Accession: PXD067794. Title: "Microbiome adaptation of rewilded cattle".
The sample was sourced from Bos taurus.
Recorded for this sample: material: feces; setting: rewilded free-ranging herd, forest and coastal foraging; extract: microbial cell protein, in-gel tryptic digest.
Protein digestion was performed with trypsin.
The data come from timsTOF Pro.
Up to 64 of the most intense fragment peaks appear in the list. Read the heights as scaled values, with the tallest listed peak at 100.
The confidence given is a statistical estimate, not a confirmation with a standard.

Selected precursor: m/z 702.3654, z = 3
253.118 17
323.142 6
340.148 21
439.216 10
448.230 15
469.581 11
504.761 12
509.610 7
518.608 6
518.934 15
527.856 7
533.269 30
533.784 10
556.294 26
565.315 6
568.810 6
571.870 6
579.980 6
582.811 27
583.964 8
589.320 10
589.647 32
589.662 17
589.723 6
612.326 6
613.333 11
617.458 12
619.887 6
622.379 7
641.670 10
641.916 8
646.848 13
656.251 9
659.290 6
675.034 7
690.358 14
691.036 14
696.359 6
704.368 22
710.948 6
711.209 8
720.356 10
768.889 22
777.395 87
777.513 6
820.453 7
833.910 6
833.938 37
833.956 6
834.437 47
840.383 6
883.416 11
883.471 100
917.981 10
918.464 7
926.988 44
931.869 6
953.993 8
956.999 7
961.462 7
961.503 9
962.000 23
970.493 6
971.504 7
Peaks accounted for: 253.118 [y2]; 340.148 [y3]; 439.216 [y4]; 448.230 [b8^2]; 504.761 [b9^2]; 533.269 [b10^2]; 582.811 [b11^2]; 646.848 [b12^2]; 777.395 [b14^2]; 833.938 [b15^2]; 883.471 [b16^2]; 926.988 [b17^2]; 970.493 [b18^2]; 768.889 [b14-NH3^2]; 917.981 [b17-H2O^2]; 918.464 [b17-NH3^2]; 961.503 [b18-H2O^2]; 962.000 [b18-NH3^2]; 696.359 [parent-H2O^3]; 834.437 [b15^2 13C]
Proposed peptides:
#1 LGHSHLSYLGVQNFLVSSF (confidence 0.99)
Mods: none
Molecular formula: C98H145N25O27
Monoisotopic mass: 2104.0742 Da
Mass error: +0.1 ppm
Explained intensity: 56%
Cleavages seen: 10 of 18
Peptide ends: one end was not made by the enzyme
Residues the ladder does not order: L1-Y8, N13-F14